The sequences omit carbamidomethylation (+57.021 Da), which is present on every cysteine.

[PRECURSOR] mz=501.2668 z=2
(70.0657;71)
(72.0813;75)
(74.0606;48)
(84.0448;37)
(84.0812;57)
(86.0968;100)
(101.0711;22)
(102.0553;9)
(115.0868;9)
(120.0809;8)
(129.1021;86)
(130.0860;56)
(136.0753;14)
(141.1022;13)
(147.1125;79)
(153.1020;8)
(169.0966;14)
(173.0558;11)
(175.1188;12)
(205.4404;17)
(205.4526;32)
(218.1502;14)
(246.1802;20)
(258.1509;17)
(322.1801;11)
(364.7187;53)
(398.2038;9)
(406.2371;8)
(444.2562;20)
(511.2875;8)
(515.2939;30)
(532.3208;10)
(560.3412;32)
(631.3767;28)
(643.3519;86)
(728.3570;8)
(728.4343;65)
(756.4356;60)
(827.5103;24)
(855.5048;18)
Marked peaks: 147.11 = y1 +K | 218.15 = y2 +A | 560.34 = y6 | 631.38 = y7 +A | 728.43 = y8 +P | 364.72 = y8^2 | 173.06 = b2 +GD | 129.10 = y1-H2O | 130.09 = y1-NH3 | 406.24 = y9-H2O^2 | 398.20 = int. PASAA | 511.29 = int. PASAAL | 70.07 = imm. P | 74.06 = imm. T | 84.08 = imm. K-NH3 | 86.10 = imm. L/I
Putative peptide: GDTPASAALAK
Estimated confidence: secure, 99%
Mods: none | Molecular formula: C42H72N12O16 | Precursor mass error: +0.1 ppm | Bonds covered: 6 of 10 | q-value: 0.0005 | Species: Mus musculus

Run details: Organism(s): Mus musculus. Sample details: treatment: IgG control pull-down. Proteins were cut into peptides with trypsin. Acquired on Q Exactive with HCD.